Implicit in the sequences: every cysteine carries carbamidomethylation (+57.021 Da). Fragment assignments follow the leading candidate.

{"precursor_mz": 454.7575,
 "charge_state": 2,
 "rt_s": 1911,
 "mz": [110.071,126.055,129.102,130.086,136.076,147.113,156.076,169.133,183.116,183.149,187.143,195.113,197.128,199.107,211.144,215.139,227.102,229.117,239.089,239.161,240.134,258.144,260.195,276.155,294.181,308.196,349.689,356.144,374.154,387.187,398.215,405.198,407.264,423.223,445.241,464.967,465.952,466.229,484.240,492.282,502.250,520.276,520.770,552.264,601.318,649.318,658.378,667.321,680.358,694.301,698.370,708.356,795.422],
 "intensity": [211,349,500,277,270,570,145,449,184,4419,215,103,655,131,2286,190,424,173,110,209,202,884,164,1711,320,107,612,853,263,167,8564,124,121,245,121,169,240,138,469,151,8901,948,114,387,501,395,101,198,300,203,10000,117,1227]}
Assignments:
y1 147.113
y2 276.155
y3 405.198
y4 502.250
y5 601.318
y6 698.370
y6^2 349.689
y7 795.422
y7^2 398.215
b2 211.144
b3 308.196
b4 407.264
y1-18 129.102
y1-17 130.086
y2-18 258.144
y3-18 387.187
y4-18 484.240
y6-18 680.358
a2 183.149
internal-PV-28 169.133
internal-PP 195.113
internal-PV 197.128
internal-PE-28 199.107
internal-PE 227.102
internal-PPV 294.181
internal-PEE 356.144
internal-PVPE 423.223
internal-PPVPE 520.276
internal-PVPEE 552.264
internal-PPVPEE 649.318
Suggested sequence: LPPVPEEK, 99%
Elemental formula: C42H69N9O13; Monoisotopic mass: 907.5015 Da; Precursor error: -1.1 ppm; Bond coverage: 7 of 7; Source protein: Transmembrane protein 52B (TMEM52B, Q4KMG9); Organism: Homo sapiens

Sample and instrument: Sample species: Homo sapiens. Fragmentation: HCD.